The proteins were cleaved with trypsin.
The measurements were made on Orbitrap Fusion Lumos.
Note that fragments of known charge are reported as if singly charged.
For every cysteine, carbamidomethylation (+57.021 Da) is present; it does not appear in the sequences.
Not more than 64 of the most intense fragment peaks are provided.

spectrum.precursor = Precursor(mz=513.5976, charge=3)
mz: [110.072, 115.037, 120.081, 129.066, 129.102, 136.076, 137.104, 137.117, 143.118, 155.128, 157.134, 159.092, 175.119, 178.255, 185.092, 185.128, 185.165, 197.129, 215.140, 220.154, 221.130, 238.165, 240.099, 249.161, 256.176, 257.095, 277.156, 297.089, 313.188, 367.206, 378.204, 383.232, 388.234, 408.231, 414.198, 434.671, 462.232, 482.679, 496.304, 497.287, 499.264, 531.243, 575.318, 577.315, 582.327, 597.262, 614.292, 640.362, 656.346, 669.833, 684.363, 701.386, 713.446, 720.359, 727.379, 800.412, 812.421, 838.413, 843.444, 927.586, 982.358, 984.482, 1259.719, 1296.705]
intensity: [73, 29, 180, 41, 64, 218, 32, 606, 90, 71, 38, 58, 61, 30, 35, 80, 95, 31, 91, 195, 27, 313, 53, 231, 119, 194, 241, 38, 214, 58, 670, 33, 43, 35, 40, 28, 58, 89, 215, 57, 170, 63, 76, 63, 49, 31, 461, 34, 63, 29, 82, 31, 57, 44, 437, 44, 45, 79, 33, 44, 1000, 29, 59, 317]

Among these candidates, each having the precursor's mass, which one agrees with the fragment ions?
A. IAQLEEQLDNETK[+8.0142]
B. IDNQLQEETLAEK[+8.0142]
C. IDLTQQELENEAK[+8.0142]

A
How many b and y ions does each candidate match? 10 for A, 1 for B and 1 for C.

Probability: 99%
Fragment annotation: 137.117 y1-H2O, 155.128 y1, 157.134 a2, 185.128 b2, 238.165 y2-H2O, 256.176 y2, 313.188 b3, 367.206 y3-H2O, 499.264 y4, 597.262 y5-NH3, 614.292 y5, 684.363 b6, 727.379 y6, 812.421 b7, 838.413 y7-NH3, 984.482 y8